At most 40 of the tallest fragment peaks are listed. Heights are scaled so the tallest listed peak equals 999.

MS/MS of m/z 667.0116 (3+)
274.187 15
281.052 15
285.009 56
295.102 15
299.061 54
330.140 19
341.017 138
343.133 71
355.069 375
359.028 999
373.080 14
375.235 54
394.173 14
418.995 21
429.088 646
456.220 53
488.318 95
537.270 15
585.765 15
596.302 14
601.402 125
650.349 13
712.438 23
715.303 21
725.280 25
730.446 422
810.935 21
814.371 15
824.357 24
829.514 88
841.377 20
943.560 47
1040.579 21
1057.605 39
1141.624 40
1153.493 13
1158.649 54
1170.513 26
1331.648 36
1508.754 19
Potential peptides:
1. [Carbamidomethyl]-GNNLGGDGVTNNVEILTVR - medium
Neutral mass: 1998.013 Da
Peak assignments: y2 at 274.187, internal TNN at 330.140, b3 at 343.133, y3 at 375.235, b4 at 456.220, y4 at 488.318, y5 at 601.402, y6-H2O at 712.438, b8-NH3 at 725.280, y6 at 730.446, b9-NH3 at 824.357, y7 at 829.514, b9 at 841.377, y8 at 943.560, y9-NH3 at 1040.579, y9 at 1057.605, y10-NH3 at 1141.624, b12-NH3 at 1153.493, y10 at 1158.649, b12 at 1170.513

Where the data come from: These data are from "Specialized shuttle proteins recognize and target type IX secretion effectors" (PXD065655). Species: Flavobacterium johnsoniae. The sample: strain: CJ1827 (streptomycin-resistant derivative of ATCC 17061); material: cell lysate; medium: Casitone Yeast Extract (CYE); extract: anti-GFP co-immunoprecipitation after DSSO cross-linking. The sample was digested using trypsin. The mass spectrometer was Q Exactive Plus. Note that fragments of known charge are reported as if singly charged.